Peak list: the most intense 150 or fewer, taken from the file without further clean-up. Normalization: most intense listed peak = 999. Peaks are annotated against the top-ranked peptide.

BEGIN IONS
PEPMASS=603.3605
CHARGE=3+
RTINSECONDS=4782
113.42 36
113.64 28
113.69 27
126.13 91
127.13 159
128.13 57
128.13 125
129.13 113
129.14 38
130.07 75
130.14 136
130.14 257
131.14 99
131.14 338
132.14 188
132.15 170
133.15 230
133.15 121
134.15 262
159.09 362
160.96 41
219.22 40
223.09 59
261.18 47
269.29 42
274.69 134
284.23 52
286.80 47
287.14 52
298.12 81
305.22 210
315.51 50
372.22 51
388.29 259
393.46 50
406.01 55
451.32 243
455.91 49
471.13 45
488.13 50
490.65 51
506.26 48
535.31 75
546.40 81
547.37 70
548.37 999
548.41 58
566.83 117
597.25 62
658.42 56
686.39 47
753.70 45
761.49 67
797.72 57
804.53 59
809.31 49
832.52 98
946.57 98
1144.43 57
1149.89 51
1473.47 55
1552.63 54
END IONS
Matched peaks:
ion	m/z
y2	548.37
W immonium	159.09
reporter ion	131.14
reporter ion	134.15
reporter ion	130.14
y1	451.32
reporter ion	133.15
tag ion	305.22
reporter ion	132.14
reporter ion	132.15
reporter ion	127.13
reporter ion	130.14
y2²⁺	274.69
reporter ion	128.13
reporter ion	133.15
b8²⁺	566.83
reporter ion	129.13
reporter ion	131.14
b7	946.57
b6	832.52
reporter ion	126.13
b2	546.40
b5	761.49
a6	804.53
reporter ion	128.13
y3-H2O	658.42
int(TGGA)	287.14
reporter ion	129.14
Putative IDs:
1) K[+304.2071]LTGGANWQPK[+304.2071] (probable)
2) [+304.2071]-KLTGGANWQPK[+304.2071] (unlikely)
The site of the modification is ambiguous.
Calculated mass: 1807.0601 Da | Precursor mass error: -0.3 ppm | Cleavages seen: 7 of 10 | Protein: Clathrin coat assembly protein AP180 (Snap91, Q61548) | Residues: 786-796 | Protein's organism: Mus musculus

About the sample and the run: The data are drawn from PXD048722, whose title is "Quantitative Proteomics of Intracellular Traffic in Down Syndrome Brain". The sample was prepared from Mus musculus. Sample details: strain: Ts65Dn x B6C3F1 offspring; material: cerebral cortex synaptic fraction; extract: Triton-insoluble synaptic fraction. Digest: trypsin. Measured on Orbitrap Fusion.